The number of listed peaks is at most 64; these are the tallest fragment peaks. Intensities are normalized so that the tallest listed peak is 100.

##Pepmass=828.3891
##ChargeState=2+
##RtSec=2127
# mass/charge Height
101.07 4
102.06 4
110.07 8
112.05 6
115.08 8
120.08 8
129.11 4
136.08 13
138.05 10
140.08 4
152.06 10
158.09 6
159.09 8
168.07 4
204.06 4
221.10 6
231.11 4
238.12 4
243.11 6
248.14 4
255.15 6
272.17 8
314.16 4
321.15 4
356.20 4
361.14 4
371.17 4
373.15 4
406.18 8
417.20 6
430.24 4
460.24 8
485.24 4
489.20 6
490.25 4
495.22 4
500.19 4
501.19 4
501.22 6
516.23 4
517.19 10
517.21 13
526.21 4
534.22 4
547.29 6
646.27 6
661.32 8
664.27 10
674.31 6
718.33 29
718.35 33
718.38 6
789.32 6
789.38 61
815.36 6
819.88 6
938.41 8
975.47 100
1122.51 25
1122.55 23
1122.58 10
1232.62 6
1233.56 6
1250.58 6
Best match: YGANQFWAGGGSSTPR 99%
Theoretical neutral mass: 1654.7488 Da
Intensity explained: 56%
Bond coverage: 8 of 15
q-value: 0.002
Stretches of unproven order: Y1-N4, S12-T14, P15-R16
Fragment annotation:
Imm-F: 120.08
Imm-Y: 136.08
y1-NH3: 158.09
Imm-W: 159.09
int. NQ: 243.11
y2: 272.17
y3-NH3: 356.20
int. GANQ: 371.17
b4: 406.18
b5-NH3: 517.21
y5: 547.29
y7: 661.32
b6-NH3: 664.27
y13-NH3 2+: 674.31
y8: 718.35
y9: 789.38
prec-NH3 2+: 819.88
b8: 938.41
y10: 975.47
y11: 1122.55
y12-NH3: 1233.56
y12: 1250.58

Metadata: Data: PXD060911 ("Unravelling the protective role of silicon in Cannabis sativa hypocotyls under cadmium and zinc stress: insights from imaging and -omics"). Source species: Cannabis sativa. Sample details: material: hypocotyl; treatment: control. The digest was prepared with trypsin. Recorded with CID fragmentation (instrument: TripleTOF 6600).